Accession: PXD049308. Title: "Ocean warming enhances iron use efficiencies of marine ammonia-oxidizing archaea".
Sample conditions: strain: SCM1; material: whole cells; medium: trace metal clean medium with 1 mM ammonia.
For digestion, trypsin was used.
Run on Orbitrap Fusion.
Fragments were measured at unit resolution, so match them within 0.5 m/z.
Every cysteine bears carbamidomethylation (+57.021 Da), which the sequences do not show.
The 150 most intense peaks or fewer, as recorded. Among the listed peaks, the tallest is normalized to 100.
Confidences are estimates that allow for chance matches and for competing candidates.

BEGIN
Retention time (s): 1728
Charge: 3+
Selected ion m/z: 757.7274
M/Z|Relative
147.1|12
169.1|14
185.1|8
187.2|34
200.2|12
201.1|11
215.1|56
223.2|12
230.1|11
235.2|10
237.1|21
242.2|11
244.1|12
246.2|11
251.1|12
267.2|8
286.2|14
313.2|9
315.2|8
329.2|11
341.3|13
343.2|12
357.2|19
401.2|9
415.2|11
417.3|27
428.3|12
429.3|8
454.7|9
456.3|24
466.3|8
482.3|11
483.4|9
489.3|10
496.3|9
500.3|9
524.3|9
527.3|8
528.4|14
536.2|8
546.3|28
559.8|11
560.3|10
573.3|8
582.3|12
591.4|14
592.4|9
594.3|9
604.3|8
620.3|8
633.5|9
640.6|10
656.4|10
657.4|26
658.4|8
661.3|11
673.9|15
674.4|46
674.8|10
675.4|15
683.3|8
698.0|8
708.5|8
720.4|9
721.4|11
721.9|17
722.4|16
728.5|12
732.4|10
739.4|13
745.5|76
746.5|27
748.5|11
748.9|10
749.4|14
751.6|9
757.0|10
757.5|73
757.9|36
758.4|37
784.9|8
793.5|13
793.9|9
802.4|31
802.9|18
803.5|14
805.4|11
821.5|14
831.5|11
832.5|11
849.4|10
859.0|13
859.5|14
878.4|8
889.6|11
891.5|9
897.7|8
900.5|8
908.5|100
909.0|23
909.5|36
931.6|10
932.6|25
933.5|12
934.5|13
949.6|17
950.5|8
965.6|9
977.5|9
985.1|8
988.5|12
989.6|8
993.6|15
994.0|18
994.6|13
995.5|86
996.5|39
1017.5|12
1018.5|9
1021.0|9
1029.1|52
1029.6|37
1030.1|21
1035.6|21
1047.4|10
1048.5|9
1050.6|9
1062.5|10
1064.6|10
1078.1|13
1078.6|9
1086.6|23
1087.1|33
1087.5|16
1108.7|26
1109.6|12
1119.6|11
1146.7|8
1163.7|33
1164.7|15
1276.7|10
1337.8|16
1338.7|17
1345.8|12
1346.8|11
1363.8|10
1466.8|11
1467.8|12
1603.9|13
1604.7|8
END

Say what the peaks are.
y1+	147.1
y2+	246.2
y4+	417.3
y5+	546.3
y6+	674.4
y7+	745.5
y8+	908.5
y9+	995.5
y10+	1108.7
y12+	1337.8
y13+	1466.8
y14+	1603.9
y14++	802.4
y15++	859.0
y18++	993.6
y19++	1029.1
y20++	1086.6
b2+	215.1
b3+	286.2
b4+	343.2
b5+	456.3
b9+	934.5
b10+	1035.6
b11+	1163.7
b11++	582.3
b12+	1276.7
b13+	1363.8
y5-H2O+	528.4
y6-H2O+	656.4
y8-NH3+	891.5
y9-H2O+	977.5
b10-H2O+	1017.5
b13-H2O+	1345.8
a2+	187.2
a4+	315.2
a5+	428.3
a6+	527.3
y7+ iso1	746.5
y9+ iso1	996.5
b10-H2O+ iso1	1018.5
y10+ iso1	1109.6
b11+ iso1	1164.7
b13-H2O+ iso1	1346.8
y13+ iso1	1467.8

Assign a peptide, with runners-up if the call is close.
VDAGLVIHETQLSYAQEGNVK
P(correct): 99%

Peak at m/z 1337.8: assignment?
The peak at m/z 1337.8 is the ion y12+, which here means the last 12 residues (TQLSYAQEGNVK), charge 1+.

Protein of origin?
1,4-dihydroxy-6-naphtoate synthase (mqnD, A9A4F3), residues 139 to 159.

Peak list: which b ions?
b2, b3, b4, b5, b9, b10, b11, b12 and b13.

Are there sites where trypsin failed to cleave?
Zero.